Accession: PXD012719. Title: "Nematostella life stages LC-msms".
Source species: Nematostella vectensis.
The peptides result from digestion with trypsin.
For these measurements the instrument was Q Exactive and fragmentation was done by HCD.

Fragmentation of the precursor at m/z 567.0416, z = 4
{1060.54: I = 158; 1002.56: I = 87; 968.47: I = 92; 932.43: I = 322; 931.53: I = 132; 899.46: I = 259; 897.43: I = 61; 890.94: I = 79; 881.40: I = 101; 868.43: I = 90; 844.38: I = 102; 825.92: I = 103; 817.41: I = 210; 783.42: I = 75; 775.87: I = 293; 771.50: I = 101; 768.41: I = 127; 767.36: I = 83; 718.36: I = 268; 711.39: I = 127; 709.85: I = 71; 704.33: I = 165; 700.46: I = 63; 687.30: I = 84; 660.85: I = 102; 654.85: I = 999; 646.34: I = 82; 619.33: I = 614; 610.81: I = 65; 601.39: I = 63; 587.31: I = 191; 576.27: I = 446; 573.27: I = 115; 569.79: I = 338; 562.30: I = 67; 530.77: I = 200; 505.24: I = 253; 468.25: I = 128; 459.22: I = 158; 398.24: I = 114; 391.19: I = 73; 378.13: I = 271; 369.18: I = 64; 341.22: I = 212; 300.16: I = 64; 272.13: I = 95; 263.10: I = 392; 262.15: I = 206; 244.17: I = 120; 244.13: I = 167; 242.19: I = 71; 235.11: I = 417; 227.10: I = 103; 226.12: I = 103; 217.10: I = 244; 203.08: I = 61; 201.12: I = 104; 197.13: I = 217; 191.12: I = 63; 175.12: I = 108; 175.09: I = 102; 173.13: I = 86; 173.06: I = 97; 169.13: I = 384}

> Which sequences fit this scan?
N(deam)GVPVFDNLAVNRPC(cam)VNGPPK [0.98]

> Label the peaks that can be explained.
b2 at 173.06, a3 at 244.13, y2 at 244.17, b3 at 272.13, y3 at 341.22, b4 at 369.18, y4 at 398.24, internal PVFD at 459.22, b5 at 468.25, y10^2 at 569.79, internal PVFDN at 573.27, y11-17^2 at 610.81, y11^2 at 619.33, y12-17^2 at 646.34, y12^2 at 654.85, y13^2 at 711.39, y14^2 at 768.41, y15-17^2 at 817.41, y15^2 at 825.92, b8 at 844.38, y8 at 868.43, y16-17^2 at 890.94, y16^2 at 899.46

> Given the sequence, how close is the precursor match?
With a calculated m/z of 567.0416, the error comes to 0.0 ppm.

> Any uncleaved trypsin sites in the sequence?
None present.

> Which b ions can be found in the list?
b2, b3, b4, b5 and b8.

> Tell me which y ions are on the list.
y2, y3, y4, y8, y10, y11, y12, y13, y14, y15 and y16.